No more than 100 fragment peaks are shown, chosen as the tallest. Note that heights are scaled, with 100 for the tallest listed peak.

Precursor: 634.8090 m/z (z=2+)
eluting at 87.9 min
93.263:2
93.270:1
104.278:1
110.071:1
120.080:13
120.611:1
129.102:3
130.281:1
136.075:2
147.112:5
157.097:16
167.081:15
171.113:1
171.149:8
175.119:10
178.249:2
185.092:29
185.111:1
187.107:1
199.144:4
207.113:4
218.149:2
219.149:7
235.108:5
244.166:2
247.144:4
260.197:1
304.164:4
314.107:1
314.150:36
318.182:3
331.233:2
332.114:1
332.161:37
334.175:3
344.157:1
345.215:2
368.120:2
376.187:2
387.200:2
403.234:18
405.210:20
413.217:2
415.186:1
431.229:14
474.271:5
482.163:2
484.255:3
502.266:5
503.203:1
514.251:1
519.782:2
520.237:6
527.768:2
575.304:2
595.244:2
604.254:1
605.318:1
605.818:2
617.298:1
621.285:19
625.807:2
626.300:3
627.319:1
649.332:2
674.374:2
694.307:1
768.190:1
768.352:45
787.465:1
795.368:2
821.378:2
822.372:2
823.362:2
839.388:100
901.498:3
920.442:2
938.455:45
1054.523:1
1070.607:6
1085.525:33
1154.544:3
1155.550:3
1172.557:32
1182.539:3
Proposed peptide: DDHNLVEDLAK 0.90
PTMs: none | Molecular formula: C53H85N15O21 | Calculated mass: 1267.6044 Da | Matched intensity: 5% | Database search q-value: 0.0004 | Neutral mass: 1267.603 Da | Termini: one end was not made by the enzyme
Fragment assignments: 147.112 y1 | 626.300 precursor-17^2+ | 129.102 y1-18 | 901.498 y8 | 368.120 b3 | 482.163 b4 | 519.782 y9^2+ | 331.233 y3 | 625.807 precursor-18^2+ | 218.149 y2 | 595.244 b5 | 674.374 y6 | 575.304 y5 | 823.362 b7 | 110.071 H immonium | 787.465 y7 | 694.307 b6

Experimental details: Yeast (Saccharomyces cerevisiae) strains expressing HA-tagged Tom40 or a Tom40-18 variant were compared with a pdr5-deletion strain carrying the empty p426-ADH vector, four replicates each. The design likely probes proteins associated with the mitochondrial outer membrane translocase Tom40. Sample details: organism: Saccharomyces cerevisiae. Enzyme used for proteolysis: trypsin. Peptide fragmentation: HCD.